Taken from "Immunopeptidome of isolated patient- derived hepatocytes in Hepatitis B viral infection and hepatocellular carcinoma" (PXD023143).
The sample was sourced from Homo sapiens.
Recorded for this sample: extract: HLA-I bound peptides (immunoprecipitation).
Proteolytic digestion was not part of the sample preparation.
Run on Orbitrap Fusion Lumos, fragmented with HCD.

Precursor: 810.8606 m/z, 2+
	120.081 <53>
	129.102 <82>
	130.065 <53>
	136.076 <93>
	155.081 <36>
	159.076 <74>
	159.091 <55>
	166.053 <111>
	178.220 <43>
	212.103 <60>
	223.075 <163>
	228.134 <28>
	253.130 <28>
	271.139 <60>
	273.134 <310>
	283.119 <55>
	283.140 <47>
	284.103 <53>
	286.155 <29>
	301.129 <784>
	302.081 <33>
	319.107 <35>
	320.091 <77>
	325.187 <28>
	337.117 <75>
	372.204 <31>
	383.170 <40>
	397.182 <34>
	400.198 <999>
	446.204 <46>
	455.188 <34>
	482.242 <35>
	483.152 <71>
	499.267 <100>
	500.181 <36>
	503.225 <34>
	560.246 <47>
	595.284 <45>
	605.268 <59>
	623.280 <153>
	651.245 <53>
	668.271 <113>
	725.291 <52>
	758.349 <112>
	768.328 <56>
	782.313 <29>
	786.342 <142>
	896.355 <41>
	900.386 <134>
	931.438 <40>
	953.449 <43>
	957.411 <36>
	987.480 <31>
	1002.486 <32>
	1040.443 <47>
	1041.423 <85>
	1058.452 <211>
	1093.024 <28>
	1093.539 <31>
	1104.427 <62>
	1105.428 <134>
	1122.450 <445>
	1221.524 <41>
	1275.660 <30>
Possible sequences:
1) NWVVPEGGGGPAYNGM[+15.9949] - 99%
Modifications: oxidation on M16; Calculated mass: 1619.7038 Da; Backbone bonds with an ion: 11 of 15; From protein: Electron transfer flavoprotein-ubiquinone oxidoreductase, mitochondrial (ETFDH, Q16134); Location: 602-617; Organism: Homo sapiens; Precursor neutral mass: 1619.707 Da
What each peak is: 136.08 (imm Y) | 155.08 (int(GP)) | 159.08 (y_2-CH4SO) | 159.09 (imm W) | 166.05 (y_1) | 212.10 (int(GGP)) | 223.08 (y_2) | 273.13 (a_2) | 283.12 (b_2-H2O) | 283.14 (int(GGPA)) | 284.10 (b_2-NH3) | 286.16 (int(WV)) | 301.13 (b_2) | 319.11 (y_3-H2O) | 320.09 (y_3-NH3) | 337.12 (y_3) | 372.20 (a_3) | 383.17 (b_3-NH3) | 400.20 (b_3) | 446.20 (int(PAYN)) | 455.19 (int(PEGGGG)) | 482.24 (b_4-NH3) | 483.15 (y_4-NH3) | 499.27 (b_4) | 500.18 (y_4) | 503.23 (int(PAYNG)) | 651.25 (y_6-NH3) | 668.27 (y_6) | 725.29 (y_7) | 782.31 (y_8) | 896.36 (y_10) | 953.45 (b_10) | 1058.45 (y_12-CH4SO) | 1105.43 (y_12-NH3) | 1122.45 (y_12) | 1221.52 (y_13)